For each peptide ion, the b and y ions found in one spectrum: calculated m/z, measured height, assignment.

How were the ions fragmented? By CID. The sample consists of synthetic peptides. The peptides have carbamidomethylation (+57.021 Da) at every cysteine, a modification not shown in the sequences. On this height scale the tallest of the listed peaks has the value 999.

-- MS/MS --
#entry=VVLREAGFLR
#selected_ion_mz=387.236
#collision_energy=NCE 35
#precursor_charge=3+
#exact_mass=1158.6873
m/e & Rel. Int. & ion \\
530.817 & 120 & y9 2+ \\
492.293 & 30 & y4 \\
481.283 & 999 & y8 2+ \\
424.741 & 20 & y7 2+ \\
334.708 & 10 & b6 2+ \\
199.144 & 90 & b2 \\

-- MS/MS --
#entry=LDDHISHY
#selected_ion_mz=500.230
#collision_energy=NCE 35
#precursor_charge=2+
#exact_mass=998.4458
m/e & Rel. Int. & ion \\
886.369 & 70 & y7 \\
818.379 & 220 & b7 \\
771.342 & 170 & y6 \\
681.320 & 80 & b6 \\
656.315 & 160 & y5 \\
594.288 & 170 & b5 \\
519.256 & 200 & y4 \\
481.204 & 190 & b4 \\
443.688 & 350 & y7 2+ \\
409.693 & 669 & b7 2+ \\
406.172 & 250 & y3 \\
386.175 & 999 & y6 2+ \\
344.145 & 120 & b3 \\
328.661 & 200 & y5 2+ \\
319.140 & 110 & y2 \\
229.118 & 80 & b2 \\
182.081 & 290 & y1 \\

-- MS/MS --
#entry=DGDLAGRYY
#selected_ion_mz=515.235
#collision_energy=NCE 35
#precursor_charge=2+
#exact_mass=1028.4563
m/e & Rel. Int. & ion \\
857.415 & 20 & y7 \\
848.390 & 250 & b8 \\
742.388 & 170 & y6 \\
685.326 & 140 & b7 \\
629.304 & 779 & y5 \\
558.267 & 999 & y4 \\
529.225 & 20 & b6 \\
501.246 & 40 & y3 \\
472.204 & 559 & b5 \\
457.722 & 10 & y8 2+ \\
429.211 & 10 & y7 2+ \\
424.698 & 50 & b8 2+ \\
401.167 & 260 & b4 \\
371.698 & 20 & y6 2+ \\
345.145 & 130 & y2 \\
288.083 & 320 & b3 \\
182.081 & 100 & y1 \\
173.056 & 30 & b2 \\

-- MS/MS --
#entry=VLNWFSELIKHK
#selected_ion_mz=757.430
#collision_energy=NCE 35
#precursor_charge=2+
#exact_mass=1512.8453
m/e & Rel. Int. & ion \\
1367.747 & 36 & b11 \\
1301.700 & 214 & y10 \\
1187.657 & 250 & y9 \\
1102.593 & 214 & b9 \\
1001.578 & 678 & y8 \\
989.509 & 178 & b8 \\
876.425 & 71 & b7 \\
854.509 & 571 & y7 \\
767.477 & 71 & y6 \\
707.896 & 500 & y11 2+ \\
684.377 & 214 & b11 2+ \\
660.350 & 143 & b5 \\
651.354 & 999 & y10 2+ \\
638.435 & 214 & y5 \\
615.848 & 71 & b10 2+ \\
594.332 & 178 & y9 2+ \\
525.351 & 214 & y4 \\
513.282 & 107 & b4 \\
501.293 & 71 & y8 2+ \\
412.267 & 178 & y3 \\
327.203 & 143 & b3 \\
284.172 & 214 & y2 \\

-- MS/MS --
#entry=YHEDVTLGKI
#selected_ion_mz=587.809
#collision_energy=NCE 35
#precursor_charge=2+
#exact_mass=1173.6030
m/e & Rel. Int. & ion \\
1043.516 & 60 & b9 \\
1011.547 & 10 & y9 \\
915.421 & 400 & b8 \\
874.488 & 999 & y8 \\
858.399 & 410 & b7 \\
745.445 & 360 & y7 \\
644.267 & 190 & b5 \\
630.419 & 150 & y6 \\
545.199 & 110 & b4 \\
531.350 & 529 & y5 \\
522.261 & 110 & b9 2+ \\
506.277 & 729 & y9 2+ \\
430.302 & 260 & y4 \\
317.218 & 130 & y3 \\
301.130 & 789 & b2 \\
260.197 & 50 & y2 \\

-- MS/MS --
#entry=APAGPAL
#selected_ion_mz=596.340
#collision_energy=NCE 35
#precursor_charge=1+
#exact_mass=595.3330
m/e & Rel. Int. & ion \\
525.303 & 509 & y6 \\
465.246 & 999 & b6 \\
428.250 & 140 & y5 \\
394.208 & 160 & b5 \\
357.213 & 480 & y4 \\
300.192 & 559 & y3 \\
297.156 & 260 & b4 \\
240.134 & 40 & b3 \\
203.139 & 30 & y2 \\
169.097 & 20 & b2 \\

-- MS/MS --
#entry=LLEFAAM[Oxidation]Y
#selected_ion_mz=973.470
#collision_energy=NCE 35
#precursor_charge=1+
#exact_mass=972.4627
m/e & Rel. Int. & ion \\
860.386 & 20 & y7 \\
792.396 & 999 & b7 \\
747.302 & 110 & y6 \\
645.361 & 160 & b6 \\
618.259 & 90 & y5 \\
574.324 & 70 & b5 \\
503.286 & 20 & b4 \\
471.191 & 30 & y4 \\
400.154 & 20 & y3 \\
329.117 & 20 & y2 \\

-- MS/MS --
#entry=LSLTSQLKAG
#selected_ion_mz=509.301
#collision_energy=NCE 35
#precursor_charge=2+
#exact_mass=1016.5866
m/e & Rel. Int. & ion \\
904.510 & 176 & y9 \\
871.525 & 611 & b8 \\
817.478 & 588 & y8 \\
743.430 & 364 & b7 \\
704.394 & 776 & y7 \\
630.346 & 129 & b6 \\
603.346 & 646 & y6 \\
516.314 & 59 & y5 \\
502.287 & 35 & b5 \\
471.785 & 999 & b9 2+ \\
452.759 & 47 & y9 2+ \\
436.266 & 223 & b8 2+ \\
415.255 & 329 & b4 \\
409.243 & 388 & y8 2+ \\
388.255 & 247 & y4 \\
352.701 & 35 & y7 2+ \\
314.207 & 35 & b3 \\
302.177 & 35 & y6 2+ \\
275.171 & 306 & y3 \\
258.661 & 12 & y5 2+ \\
201.123 & 200 & b2 \\
147.076 & 71 & y2 \\

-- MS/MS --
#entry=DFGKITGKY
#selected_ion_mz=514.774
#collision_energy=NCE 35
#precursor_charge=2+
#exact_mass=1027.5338
m/e & Rel. Int. & ion \\
847.467 & 190 & b8 \\
766.446 & 340 & y7 \\
719.372 & 80 & b7 \\
709.424 & 40 & y6 \\
662.351 & 80 & b6 \\
581.329 & 210 & y5 \\
561.303 & 100 & b5 \\
468.245 & 140 & y4 \\
457.261 & 999 & y8 2+ \\
448.219 & 90 & b4 \\
424.237 & 110 & b8 2+ \\
383.727 & 130 & y7 2+ \\
367.198 & 150 & y3 \\
355.216 & 10 & y6 2+ \\
320.124 & 20 & b3 \\
310.176 & 30 & y2 \\
263.103 & 130 & b2 \\
234.626 & 490 & y4 2+ \\
182.081 & 100 & y1 \\

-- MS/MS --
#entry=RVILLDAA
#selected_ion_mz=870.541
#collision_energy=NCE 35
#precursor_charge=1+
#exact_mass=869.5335
m/e & Rel. Int. & ion \\
781.493 & 60 & b7 \\
710.456 & 999 & b6 \\
595.429 & 50 & b5 \\
482.345 & 20 & b4 \\

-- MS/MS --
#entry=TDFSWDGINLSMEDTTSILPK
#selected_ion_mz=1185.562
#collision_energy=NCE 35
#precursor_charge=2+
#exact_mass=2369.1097
m/e & Rel. Int. & ion \\
1919.942 & 20 & y17 \\
1813.759 & 40 & b16 \\
1733.863 & 230 & y16 \\
1712.711 & 40 & b15 \\
1618.836 & 450 & y15 \\
1611.663 & 50 & b14 \\
1561.814 & 50 & y14 \\
1496.636 & 80 & b13 \\
1448.730 & 949 & y13 \\
1367.594 & 100 & b12 \\
1334.687 & 280 & y12 \\
1236.553 & 60 & b11 \\
1221.603 & 999 & y11 \\
1149.521 & 659 & b10 \\
1135.038 & 200 & y20 2+ \\
1134.571 & 370 & y10 \\
1077.525 & 210 & y19 2+ \\
1036.437 & 130 & b9 \\
1003.991 & 280 & y18 2+ \\
1003.531 & 300 & y9 \\
960.475 & 140 & y17 2+ \\
922.394 & 240 & b8 \\
874.488 & 300 & y8 \\
867.435 & 50 & y16 2+ \\
809.921 & 40 & y15 2+ \\
809.310 & 30 & b7 \\
781.411 & 60 & y14 2+ \\
759.461 & 100 & y7 \\
752.289 & 150 & b6 \\
658.413 & 50 & y6 \\
637.262 & 30 & b5 \\
557.366 & 70 & y5 \\
470.334 & 30 & y4 \\
357.250 & 150 & y3 \\